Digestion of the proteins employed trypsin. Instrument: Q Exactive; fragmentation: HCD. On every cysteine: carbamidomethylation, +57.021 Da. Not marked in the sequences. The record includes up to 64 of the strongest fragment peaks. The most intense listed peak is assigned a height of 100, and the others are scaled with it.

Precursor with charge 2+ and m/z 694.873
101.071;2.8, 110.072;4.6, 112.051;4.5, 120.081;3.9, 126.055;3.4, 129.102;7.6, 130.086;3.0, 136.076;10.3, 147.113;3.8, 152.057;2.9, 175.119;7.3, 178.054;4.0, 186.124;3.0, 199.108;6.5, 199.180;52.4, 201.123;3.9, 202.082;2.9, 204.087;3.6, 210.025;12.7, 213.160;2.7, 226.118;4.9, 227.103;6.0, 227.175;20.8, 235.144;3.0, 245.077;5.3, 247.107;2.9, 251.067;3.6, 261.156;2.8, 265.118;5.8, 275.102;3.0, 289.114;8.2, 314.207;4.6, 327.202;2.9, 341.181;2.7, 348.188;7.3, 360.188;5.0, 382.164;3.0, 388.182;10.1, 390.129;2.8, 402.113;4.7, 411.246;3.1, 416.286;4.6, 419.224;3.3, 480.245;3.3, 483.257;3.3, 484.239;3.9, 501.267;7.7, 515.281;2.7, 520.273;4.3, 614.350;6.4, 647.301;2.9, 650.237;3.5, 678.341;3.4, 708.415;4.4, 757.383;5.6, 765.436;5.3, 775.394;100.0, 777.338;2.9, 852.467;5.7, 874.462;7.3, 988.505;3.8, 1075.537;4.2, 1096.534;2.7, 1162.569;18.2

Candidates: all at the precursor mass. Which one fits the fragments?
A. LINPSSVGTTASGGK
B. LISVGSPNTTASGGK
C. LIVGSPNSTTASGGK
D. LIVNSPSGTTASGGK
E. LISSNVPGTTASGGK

Chosen: E (LISSNVPGTTASGGK).

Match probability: 99%
Peaks accounted for:
129.102 → y1-H2O
130.086 → y1-NH3
147.113 → y1
186.124 → y2-H2O
199.180 → a2
201.123 → int. IS
202.082 → int. SN
227.175 → b2
261.156 → y3
289.114 → int. SSN
314.207 → b3
348.188 → y4
388.182 → int. SSNV
419.224 → y5
515.281 → b5
520.273 → y6
614.350 → b6
678.341 → y8
757.383 → y9-H2O
775.394 → y9
874.462 → y10
988.505 → y11
1075.537 → y12
1162.569 → y13